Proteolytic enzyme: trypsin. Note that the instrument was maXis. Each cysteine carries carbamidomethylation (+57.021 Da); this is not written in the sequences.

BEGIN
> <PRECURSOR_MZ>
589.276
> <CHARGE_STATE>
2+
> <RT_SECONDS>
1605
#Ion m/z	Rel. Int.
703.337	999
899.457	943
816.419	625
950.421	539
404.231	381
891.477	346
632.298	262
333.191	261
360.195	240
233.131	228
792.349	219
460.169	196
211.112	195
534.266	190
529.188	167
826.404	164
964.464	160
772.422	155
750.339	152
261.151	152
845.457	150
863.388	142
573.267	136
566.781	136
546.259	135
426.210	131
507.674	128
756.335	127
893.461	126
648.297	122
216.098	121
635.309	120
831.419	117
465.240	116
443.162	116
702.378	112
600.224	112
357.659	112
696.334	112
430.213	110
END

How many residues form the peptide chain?
Residue count: 11.

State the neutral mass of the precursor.
The value is 1176.537 Da, the product of (m/z − 1.00728) and 2.

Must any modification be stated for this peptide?
Nope.

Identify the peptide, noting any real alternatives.
NLSASGDEAWK - confident

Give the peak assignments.
y(2): 333.191
y(3): 404.231
y(5): 648.297
y(7): 792.349
y(8): 863.388
y(9): 950.421